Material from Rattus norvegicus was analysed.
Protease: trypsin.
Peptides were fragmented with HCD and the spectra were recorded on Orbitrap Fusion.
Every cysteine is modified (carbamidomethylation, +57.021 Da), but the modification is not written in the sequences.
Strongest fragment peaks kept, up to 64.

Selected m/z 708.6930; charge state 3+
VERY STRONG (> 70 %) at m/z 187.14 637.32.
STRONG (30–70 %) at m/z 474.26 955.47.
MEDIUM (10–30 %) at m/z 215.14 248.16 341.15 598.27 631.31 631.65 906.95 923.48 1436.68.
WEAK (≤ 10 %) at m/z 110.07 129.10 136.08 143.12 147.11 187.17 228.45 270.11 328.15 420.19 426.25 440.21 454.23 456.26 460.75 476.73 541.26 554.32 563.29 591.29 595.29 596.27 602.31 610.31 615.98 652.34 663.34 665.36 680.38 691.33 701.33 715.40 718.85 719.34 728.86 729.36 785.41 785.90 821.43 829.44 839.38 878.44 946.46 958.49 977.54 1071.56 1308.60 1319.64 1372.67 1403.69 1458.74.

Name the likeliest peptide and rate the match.
TLPGDAIHTM[+15.9949]IENLQPETK (confidence 0.99)

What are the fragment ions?
mz,ion
110.07,imm(H)
129.10,y1-18
147.11,y1
187.14,a2
215.14,b2
248.16,y2
270.11,internal PGD
328.15,internal PET
341.15,internal PGDA
454.23,internal PGDAI
474.26,y4
591.29,internal PGDAIH
602.31,y5
637.32,y17^3+
715.40,y6
728.86,y12^2+
785.41,y13^2+
829.44,y7
878.44,y15^2+
906.95,y16^2+
923.48,y17-64^2+
946.46,y17-18^2+
955.47,y17^2+
958.49,y8
1071.56,y9
1319.64,y11